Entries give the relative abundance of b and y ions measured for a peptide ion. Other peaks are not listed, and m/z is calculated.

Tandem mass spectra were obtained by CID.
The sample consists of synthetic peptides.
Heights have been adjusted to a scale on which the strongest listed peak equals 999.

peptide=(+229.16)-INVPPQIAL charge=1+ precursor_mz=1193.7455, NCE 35
343.254 20 b(1)
457.297 220 b(2)
541.334 20 y(5)
556.366 619 b(3)
638.387 999 y(6)
653.418 60 b(4)
737.456 50 y(7)
851.499 40 y(8)
878.530 210 b(6)
991.614 500 b(7)
1062.651 500 b(8)

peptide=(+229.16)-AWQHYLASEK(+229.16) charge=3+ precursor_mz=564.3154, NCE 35
301.207 20 b(1)
376.276 569 y(1)
388.739 20 y(5) 2+
458.237 999 b(5) 2+
470.271 10 y(6) 2+
487.287 30 b(2)
505.318 140 y(2)
514.779 879 b(6) 2+
538.801 30 y(7) 2+
550.298 410 b(7) 2+
592.350 440 y(3)
593.814 160 b(8) 2+
615.345 160 b(3)
658.335 80 b(9) 2+
663.387 559 y(4)
695.869 10 y(9) 2+
752.404 170 b(4)
776.472 410 y(5)
915.467 20 b(5)
939.535 80 y(6)

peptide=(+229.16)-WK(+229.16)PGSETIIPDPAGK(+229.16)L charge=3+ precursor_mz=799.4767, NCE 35
357.739 60 y(5) 2+
387.257 20 b(2) 2+
415.253 10 y(6) 2+
416.250 20 b(1)
463.779 40 y(7) 2+
464.294 30 b(4) 2+
489.360 30 y(2)
507.810 20 b(5) 2+
520.321 30 y(8) 2+
546.381 60 y(3)
572.332 90 b(6) 2+
617.418 30 y(4)
622.856 190 b(7) 2+
627.387 10 y(10) 2+
679.398 549 b(8) 2+
691.908 50 y(11) 2+
714.471 559 y(5)
735.424 200 y(12) 2+
735.940 999 b(9) 2+
763.935 60 y(13) 2+
773.507 120 b(2)
784.466 230 b(10) 2+
812.461 30 y(14) 2+
829.498 60 y(6)
841.980 360 b(11) 2+
870.560 20 b(3)
890.506 20 b(12) 2+
926.024 50 b(13) 2+
926.551 509 y(7)
927.582 200 b(4)
954.535 30 b(14) 2+
991.090 20 y(15) 2+
1014.614 20 b(5)
1039.635 60 y(8)
1143.656 10 b(6)
1152.719 10 y(9)
1253.767 20 y(10)
1357.788 20 b(8)
1470.872 60 b(9)

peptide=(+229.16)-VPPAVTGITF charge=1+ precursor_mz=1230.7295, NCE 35
523.344 20 b(3)
594.381 20 b(4)
693.450 60 b(5)
794.497 40 b(6)
805.445 10 y(8)
851.519 50 b(7)
902.498 999 y(9)
964.603 170 b(8)
1065.651 140 b(9)

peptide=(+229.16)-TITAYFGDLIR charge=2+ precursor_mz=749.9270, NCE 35
287.171 60 y(5) 2+
288.203 30 y(2)
331.218 260 b(1)
401.287 879 y(3)
444.302 240 b(2)
516.314 30 y(4)
528.280 20 y(9) 2+
545.350 230 b(3)
573.336 90 y(5)
616.387 310 b(4)
720.404 160 y(6)
779.450 410 b(5)
883.467 210 y(7)
926.518 140 b(6)
954.504 220 y(8)
983.540 60 b(7)
1055.552 460 y(9)
1098.567 999 b(8)
1168.636 290 y(10)
1211.651 200 b(9)
1324.735 160 b(10)

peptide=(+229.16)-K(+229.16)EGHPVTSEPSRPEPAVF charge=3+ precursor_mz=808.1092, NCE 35
358.739 175 b(2) 2+
387.250 125 b(3) 2+
433.245 250 y(4)
455.779 850 b(4) 2+
504.306 200 b(5) 2+
553.840 575 b(6) 2+
562.287 50 y(5)
564.788 25 y(10) 2+
587.428 100 b(1)
604.364 150 b(7) 2+
608.304 50 y(11) 2+
647.880 75 b(8) 2+
658.828 75 y(12) 2+
659.340 75 y(6)
708.362 100 y(13) 2+
712.401 999 b(9) 2+
716.471 425 b(2)
756.888 125 y(14) 2+
760.927 50 b(10) 2+
773.492 175 b(3)
825.418 25 y(15) 2+
853.928 75 y(16) 2+
882.494 350 b(12) 2+
902.473 75 y(8)
910.551 650 b(4)
918.450 25 y(17) 2+
995.542 350 b(14) 2+
999.526 925 y(9)
1079.586 450 b(16) 2+
1128.568 275 y(10)
1215.600 250 y(11)
1316.648 425 y(12)
1415.717 75 y(13)
1512.769 400 y(14)
1706.850 25 y(16)

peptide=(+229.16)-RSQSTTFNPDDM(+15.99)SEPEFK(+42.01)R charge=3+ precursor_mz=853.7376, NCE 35
301.185 10 b(3) 2+
345.224 40 y(2)
359.698 20 y(5) 2+
386.271 20 b(1)
395.224 20 b(5) 2+
424.219 20 y(6) 2+
445.748 30 b(6) 2+
473.303 30 b(2)
492.293 140 y(3)
519.282 60 b(7) 2+
541.253 10 y(8) 2+
576.304 599 b(8) 2+
601.362 40 b(3)
621.336 20 y(4)
624.830 100 b(9) 2+
656.280 20 y(10) 2+
682.344 909 b(10) 2+
688.394 20 b(4)
704.806 320 y(11) 2+
718.388 619 y(5)
739.857 999 b(11) 2+
761.828 60 y(12) 2+
789.442 30 b(5)
813.375 160 b(12) 2+
847.431 80 y(6)
885.886 10 y(14) 2+
890.489 110 b(6)
921.412 410 b(14) 2+
934.463 130 y(7)
936.409 30 y(15) 2+
969.939 30 b(15) 2+
979.925 50 y(16) 2+
1034.460 110 b(16) 2+
1037.558 80 b(7)
1081.498 260 y(8)
1107.994 20 b(17) 2+
1151.601 270 b(8)
1193.047 90 b(18) 2+
1196.525 200 y(9)
1248.653 10 b(9)
1311.552 20 y(10)
1363.680 20 b(10)
1408.605 70 y(11)
1478.707 20 b(11)

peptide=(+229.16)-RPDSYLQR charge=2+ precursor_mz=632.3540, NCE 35
303.178 20 y(2)
343.195 10 b(4) 2+
386.271 280 b(1)
416.262 20 y(3)
481.269 30 b(6) 2+
483.324 10 b(2)
545.298 180 b(7) 2+
579.325 30 y(4)
598.351 899 b(3)
666.357 999 y(5)
685.383 10 b(4)
781.384 20 y(6)
848.446 20 b(5)
878.437 470 y(7)
961.530 40 b(6)
1089.589 210 b(7)

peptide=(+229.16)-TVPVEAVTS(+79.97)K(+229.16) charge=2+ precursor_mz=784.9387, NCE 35
331.218 310 b(1)
376.276 769 y(1)
430.286 999 b(2)
472.239 20 y(6) 2+
527.339 30 b(3)
543.274 90 y(2)
570.299 40 y(8) 2+
619.833 60 y(9) 2+
626.407 310 b(4)
644.322 120 y(3)
743.390 120 y(4)
755.450 519 b(5)
814.427 190 y(5)
826.487 150 b(6)
925.556 390 b(7)
943.470 40 y(6)
1026.603 130 b(8)
1042.538 240 y(7)
1139.591 500 y(8)
1193.602 80 b(9)
1238.660 120 y(9)